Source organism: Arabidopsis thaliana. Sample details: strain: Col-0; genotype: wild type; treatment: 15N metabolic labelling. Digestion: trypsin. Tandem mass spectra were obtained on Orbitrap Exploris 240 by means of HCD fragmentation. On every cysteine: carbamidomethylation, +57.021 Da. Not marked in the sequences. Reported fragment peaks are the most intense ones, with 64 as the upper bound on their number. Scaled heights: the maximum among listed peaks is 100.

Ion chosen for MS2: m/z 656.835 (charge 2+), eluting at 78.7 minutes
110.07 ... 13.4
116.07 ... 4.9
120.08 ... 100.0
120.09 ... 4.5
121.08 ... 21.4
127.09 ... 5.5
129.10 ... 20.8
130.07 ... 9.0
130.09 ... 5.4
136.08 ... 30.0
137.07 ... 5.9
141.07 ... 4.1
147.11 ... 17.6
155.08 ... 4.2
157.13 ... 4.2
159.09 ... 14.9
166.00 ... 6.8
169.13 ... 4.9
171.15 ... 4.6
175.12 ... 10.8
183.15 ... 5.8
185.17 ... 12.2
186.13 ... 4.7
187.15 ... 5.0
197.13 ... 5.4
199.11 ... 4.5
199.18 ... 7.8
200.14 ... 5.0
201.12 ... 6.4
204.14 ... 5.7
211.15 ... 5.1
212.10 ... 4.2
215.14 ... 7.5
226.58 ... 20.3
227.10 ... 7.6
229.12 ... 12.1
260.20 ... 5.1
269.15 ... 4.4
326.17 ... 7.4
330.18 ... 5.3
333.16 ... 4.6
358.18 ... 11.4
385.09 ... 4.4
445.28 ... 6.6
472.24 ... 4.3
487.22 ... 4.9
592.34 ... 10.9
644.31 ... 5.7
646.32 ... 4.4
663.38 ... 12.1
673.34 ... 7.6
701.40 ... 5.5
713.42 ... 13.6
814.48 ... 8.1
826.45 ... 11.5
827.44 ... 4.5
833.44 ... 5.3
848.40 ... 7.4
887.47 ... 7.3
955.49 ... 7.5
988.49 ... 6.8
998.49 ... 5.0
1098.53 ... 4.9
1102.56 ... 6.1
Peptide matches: {"(pyro)-QFVEYAFGQLK": "99%"}
Modifications: cyclisation to pyroglutamate on the N-terminus
Chemical formula: C64H89N13O17
Explained intensity: 42%
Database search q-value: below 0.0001
Ions assigned: F immonium = 120.08 | Y immonium = 136.08 | y1-H2O = 129.10 | y1 = 147.11 | y6 = 663.38 | y7 = 826.45 | b3 = 358.18 | y5 = 592.34 | y8 = 955.49 | y4 = 445.28 | y1-NH3 = 130.09 | a3 = 330.18 | y2 = 260.20 | b4 = 487.22 | int FGQ = 333.16